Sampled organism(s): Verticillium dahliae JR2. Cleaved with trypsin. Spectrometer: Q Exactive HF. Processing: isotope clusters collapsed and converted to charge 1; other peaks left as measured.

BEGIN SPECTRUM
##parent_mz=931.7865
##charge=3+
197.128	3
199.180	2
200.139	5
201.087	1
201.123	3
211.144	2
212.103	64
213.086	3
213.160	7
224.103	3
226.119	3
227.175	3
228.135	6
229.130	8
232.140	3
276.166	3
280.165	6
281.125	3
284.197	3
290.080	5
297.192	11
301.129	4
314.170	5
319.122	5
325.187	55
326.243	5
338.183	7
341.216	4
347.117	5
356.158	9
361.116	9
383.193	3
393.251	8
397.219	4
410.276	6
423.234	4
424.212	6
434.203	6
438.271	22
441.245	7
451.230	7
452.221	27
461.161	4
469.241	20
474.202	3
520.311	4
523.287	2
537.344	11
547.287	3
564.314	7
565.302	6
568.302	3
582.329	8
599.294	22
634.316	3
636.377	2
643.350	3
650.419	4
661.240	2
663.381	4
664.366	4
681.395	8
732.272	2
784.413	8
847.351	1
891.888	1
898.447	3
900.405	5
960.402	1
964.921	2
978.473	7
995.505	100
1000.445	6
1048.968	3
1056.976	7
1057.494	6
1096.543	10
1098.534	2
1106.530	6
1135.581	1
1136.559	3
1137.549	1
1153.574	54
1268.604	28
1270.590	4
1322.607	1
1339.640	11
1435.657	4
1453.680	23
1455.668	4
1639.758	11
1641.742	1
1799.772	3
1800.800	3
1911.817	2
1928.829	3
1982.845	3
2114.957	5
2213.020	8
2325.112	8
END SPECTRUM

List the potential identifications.
GSPNILVLAEC(+57.02)WNADGTPNK(+57.02)FNYR (strong)

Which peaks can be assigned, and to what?
ion	m/z
int IL-CO	199.180
int NI-CO	200.139
int AE	201.087
int PN	212.103
int LV	213.160
b3-H2O+	224.103
int IL	227.175
int NI	228.135
int VLA	284.197
int EC(+57.02)	290.080
int WN	301.129
int LAE	314.170
int C(+57.02)W-CO	319.122
int PNI	325.187
int ILV	326.243
y2+	338.183
int NIL	341.216
int C(+57.02)W	347.117
b4+	356.158
int AEC(+57.02)	361.116
int PNK(+57.02)	397.219
int PNIL	438.271
a5+	441.245
b5-H2O+	451.230
y3+	452.221
int C(+57.02)WN	461.161
b5+	469.241
int LAEC(+57.02)	474.202
b6-H2O+	564.314
b6-NH3+	565.302
b6+	582.329
y4+	599.294
b7-H2O+	663.381
b7-NH3+	664.366
b7+	681.395
y5+	784.413
y14-NH3++	891.888
y6+	898.447
y14++	900.405
y15++	964.921
y7-NH3+	978.473
y7+	995.505
y16++	1000.445
y17++	1056.976
y8+	1096.543
y18++	1106.530
y9-H2O+	1135.581
b11-H2O+	1136.559
b11-NH3+	1137.549
y9+	1153.574
y10+	1268.604
y11-NH3+	1322.607
y11+	1339.640
y12-H2O+	1435.657
y12+	1453.680
y13+	1639.758
y14+	1799.772
y15-NH3+	1911.817
y15+	1928.829
y16-NH3+	1982.845
y19+	2325.112

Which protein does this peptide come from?
Glutamine synthetase (VDGE_30678, A0A444S248), residues 101 to 124; it is shared, with other genes numbering 1.

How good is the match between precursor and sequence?
The calculated value is m/z 931.7853, and the resulting error is +1.3 ppm.

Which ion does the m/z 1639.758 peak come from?
Assignment for m/z 1639.758: y13+, i.e. the last 13 residues (WNADGTPNKFNYR), charge 1+.

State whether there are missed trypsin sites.
None were missed.